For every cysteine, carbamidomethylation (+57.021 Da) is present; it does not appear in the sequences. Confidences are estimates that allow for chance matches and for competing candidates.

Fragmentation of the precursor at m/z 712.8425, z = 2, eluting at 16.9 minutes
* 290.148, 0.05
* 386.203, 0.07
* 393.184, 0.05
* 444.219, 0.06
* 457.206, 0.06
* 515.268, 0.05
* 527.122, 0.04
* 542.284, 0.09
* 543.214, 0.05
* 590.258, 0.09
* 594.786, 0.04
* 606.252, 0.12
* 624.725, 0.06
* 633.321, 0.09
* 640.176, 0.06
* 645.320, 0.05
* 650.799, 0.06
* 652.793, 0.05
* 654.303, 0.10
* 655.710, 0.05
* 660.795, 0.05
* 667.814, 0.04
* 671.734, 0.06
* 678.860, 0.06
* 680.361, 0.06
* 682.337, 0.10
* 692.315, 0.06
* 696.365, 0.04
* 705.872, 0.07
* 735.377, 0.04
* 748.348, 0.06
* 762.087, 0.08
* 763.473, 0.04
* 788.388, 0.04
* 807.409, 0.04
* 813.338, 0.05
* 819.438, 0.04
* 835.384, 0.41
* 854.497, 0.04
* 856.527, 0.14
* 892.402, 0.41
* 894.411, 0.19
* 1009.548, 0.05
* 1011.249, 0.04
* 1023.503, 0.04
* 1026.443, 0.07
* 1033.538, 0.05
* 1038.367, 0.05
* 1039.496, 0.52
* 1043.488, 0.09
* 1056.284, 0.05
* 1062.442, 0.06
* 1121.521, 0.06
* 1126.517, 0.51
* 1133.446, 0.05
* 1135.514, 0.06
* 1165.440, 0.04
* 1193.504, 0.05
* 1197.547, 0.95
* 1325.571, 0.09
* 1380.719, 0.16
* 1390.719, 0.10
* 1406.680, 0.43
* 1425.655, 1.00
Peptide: VQASFGSDESIER
Estimated confidence: firm
Calculated monoisotopic mass: 1423.6579 Da
Backbone bonds with an ion: 9 of 12
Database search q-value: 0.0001
Neutral mass: 1423.670 Da
Residues whose order the peaks leave open: E9-I11, E12-R13
Marked peaks:
y5 633.321
y6 748.348
y7 835.384
y8 892.402
y10 1126.517
y11 1197.547
y12 1325.571
b4 386.203
b11 1121.521
y11-H2O^2 590.258
y12-H2O^2 654.303
b5-H2O 515.268

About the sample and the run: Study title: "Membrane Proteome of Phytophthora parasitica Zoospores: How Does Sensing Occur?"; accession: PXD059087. Organism: Phytophthora nicotianae. Enzymatic digestion was performed using trypsin. Instrument | timsTOF Pro.